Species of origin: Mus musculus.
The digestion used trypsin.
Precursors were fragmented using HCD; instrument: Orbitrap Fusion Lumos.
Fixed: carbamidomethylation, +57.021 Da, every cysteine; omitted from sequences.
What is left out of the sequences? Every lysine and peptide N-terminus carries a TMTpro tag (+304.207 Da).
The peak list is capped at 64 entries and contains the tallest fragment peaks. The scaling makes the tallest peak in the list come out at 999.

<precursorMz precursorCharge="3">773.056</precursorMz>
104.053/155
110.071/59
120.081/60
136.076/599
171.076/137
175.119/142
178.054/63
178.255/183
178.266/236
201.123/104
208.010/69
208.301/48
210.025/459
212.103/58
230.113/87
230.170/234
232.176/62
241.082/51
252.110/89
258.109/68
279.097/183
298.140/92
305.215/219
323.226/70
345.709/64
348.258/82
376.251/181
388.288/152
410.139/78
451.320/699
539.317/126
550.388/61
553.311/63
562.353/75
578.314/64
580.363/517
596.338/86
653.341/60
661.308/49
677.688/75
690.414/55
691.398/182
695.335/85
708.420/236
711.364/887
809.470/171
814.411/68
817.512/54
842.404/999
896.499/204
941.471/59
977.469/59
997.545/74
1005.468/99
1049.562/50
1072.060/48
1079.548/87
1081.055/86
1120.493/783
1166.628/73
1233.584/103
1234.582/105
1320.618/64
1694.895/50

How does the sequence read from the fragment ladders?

Precursor neutral mass is 2316.146 Da (m/z 773.056, charge state 3+).

y series, C-terminal end first, starting from the mass of water plus a proton (19.018):
y1 451.320: +432.302 = K(+304.21)
y2 580.363: +129.043 = E
y3 708.420: +128.057 = Q
y4 809.470: +101.050 = T
y5 896.499: +87.029 = S
y6 997.545: +101.046 = T
MH+ exceeds the last y ion by 1319.61, corresponding to a gap of unknown composition

Starting from a proton (1.007), the b series reads from the N-terminus:
b1 376.251: +375.244 = A with the terminal +304.21
b2 539.317: +163.066 = Y
b3 596.338: +57.021 = G
b4 711.364: +115.026 = D
b5 842.404: +131.040 = M
b6 1005.468: +163.064 = Y
b7 1120.493: +115.025 = D
b8 1233.584: +113.091 = L/I
b9 1320.618: +87.034 = S

Assigned peptide AYGDMYDLSTSTQEK, theoretical mass 2316.144 Da. The masses do not tell L from I, so that choice is not read from the ladders.

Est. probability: 99%
Matched peaks: 104.053 (imm(M)), 136.076 (imm(Y)), 201.123 (internal-LS), 212.103 (internal-TQ-H2O), 230.113 (internal-TQ), 258.109 (internal-QE), 279.097 (internal-YD), 305.215 (intact tag), 345.709 (y_3-H2O^2), 348.258 (a_1), 376.251 (b_1), 410.139 (internal-DMY), 451.320 (y_1), 539.317 (b_2), 562.353 (y_2-H2O), 580.363 (y_2), 596.338 (b_3), 690.414 (y_3-H2O), 691.398 (y_3-NH3), 708.420 (y_3), 711.364 (b_4), 809.470 (y_4), 814.411 (a_5), 842.404 (b_5), 896.499 (y_5), 977.469 (a_6), 997.545 (y_6), 1005.468 (b_6), 1120.493 (b_7), 1233.584 (b_8), 1234.582 (b_8 13C), 1320.618 (b_9)